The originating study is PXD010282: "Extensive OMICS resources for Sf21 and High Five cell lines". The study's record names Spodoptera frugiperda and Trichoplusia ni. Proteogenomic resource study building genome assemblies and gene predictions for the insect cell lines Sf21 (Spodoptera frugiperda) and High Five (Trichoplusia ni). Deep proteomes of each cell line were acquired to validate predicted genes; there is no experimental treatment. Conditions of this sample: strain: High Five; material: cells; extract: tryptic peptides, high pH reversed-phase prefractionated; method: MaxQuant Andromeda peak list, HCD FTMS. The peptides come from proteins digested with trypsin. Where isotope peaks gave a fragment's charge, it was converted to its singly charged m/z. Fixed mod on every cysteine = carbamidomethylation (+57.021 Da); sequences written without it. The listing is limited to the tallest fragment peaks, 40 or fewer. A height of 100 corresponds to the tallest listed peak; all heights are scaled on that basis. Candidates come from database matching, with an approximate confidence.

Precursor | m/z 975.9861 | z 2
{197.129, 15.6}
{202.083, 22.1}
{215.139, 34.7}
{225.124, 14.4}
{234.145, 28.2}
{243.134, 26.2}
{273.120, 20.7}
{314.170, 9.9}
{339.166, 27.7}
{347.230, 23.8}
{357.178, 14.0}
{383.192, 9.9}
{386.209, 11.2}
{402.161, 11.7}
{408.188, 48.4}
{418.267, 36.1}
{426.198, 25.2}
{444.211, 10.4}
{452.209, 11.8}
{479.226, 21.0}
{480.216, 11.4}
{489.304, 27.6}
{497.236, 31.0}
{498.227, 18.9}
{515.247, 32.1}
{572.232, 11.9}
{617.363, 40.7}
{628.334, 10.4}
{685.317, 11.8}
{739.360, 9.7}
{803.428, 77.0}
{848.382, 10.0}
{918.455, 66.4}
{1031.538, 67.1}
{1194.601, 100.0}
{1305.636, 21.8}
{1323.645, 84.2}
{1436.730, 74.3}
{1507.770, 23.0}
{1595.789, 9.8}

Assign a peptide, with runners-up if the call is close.
1. EINSALEYLDGEGAAALSK, probability 99%

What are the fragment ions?
mz,ion
234.15,y(2)
347.23,y(3)
418.27,y(4)
489.30,y(5)
617.36,y(7)
803.43,y(9)
918.46,y(10)
1031.54,y(11)
1194.60,y(12)
1323.65,y(13)
1436.73,y(14)
1507.77,y(15)
243.13,b(2)
357.18,b(3)
444.21,b(4)
515.25,b(5)
628.33,b(6)
1305.64,y(13)-18
225.12,b(2)-18
339.17,b(3)-18
426.20,b(4)-18
497.24,b(5)-18
739.36,b(7)-18
215.14,a(2)
202.08,internal NS
273.12,internal NSA
314.17,internal ALE